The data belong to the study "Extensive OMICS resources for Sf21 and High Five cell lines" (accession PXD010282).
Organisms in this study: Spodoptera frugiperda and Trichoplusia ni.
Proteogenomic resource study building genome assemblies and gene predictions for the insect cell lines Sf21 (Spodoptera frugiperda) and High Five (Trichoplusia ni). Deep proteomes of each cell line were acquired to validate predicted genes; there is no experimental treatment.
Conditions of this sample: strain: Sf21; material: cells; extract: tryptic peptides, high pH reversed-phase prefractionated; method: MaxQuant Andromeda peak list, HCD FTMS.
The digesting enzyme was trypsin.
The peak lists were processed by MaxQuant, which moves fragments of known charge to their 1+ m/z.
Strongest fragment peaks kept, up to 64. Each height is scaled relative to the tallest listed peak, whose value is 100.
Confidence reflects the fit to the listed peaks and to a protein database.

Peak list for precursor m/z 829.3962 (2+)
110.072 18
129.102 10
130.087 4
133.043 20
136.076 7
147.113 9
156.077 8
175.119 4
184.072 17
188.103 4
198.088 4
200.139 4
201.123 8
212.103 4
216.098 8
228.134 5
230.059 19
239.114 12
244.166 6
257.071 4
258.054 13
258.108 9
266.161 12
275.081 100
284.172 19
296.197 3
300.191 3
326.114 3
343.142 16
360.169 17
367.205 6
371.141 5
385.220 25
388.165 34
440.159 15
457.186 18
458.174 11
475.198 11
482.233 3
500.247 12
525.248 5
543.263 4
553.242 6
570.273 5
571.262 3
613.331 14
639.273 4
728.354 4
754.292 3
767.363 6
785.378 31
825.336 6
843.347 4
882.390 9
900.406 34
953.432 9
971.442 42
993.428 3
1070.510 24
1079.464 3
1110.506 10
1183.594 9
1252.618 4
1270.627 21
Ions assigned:
y(1) 147.113
y(2) 284.172
y(3) 385.220
y(4) 500.247
y(5) 613.331
y(6) 728.354
y(7) 785.378
y(8) 900.406
y(9) 971.442
y(10) 1070.510
y(11) 1183.594
y(12) 1270.627
b(2) 275.081
b(3) 388.165
b(4) 475.198
y(1)-H2O 129.102
y(1)-NH3 130.087
y(2)-H2O 266.161
y(3)-H2O 367.205
y(4)-H2O 482.233
y(7)-H2O 767.363
y(8)-H2O 882.390
y(9)-H2O 953.432
y(12)-H2O 1252.618
b(2)-H2O 257.071
b(2)-NH3 258.054
b(3)-NH3 371.141
b(4)-H2O 457.186
b(4)-NH3 458.174
b(5)-H2O 570.273
a(1) 133.043
a(3) 360.169
int NI-CO 200.139
int IS 201.123
int NI 228.134
int TH 239.114
int SLV 300.191
imm(H) 110.072
Matches: {"C[+57.0215]NISLVAN[+0.9840]GDIDTHK": "secure"}
PTMs: carbamidomethylation on C1 and deamidation on N8; Molecular formula: C68H112N20O26S; Monoisotopic mass: 1656.7777 Da; Matched intensity: 77%; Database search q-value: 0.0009; Precursor neutral mass: 1656.778 Da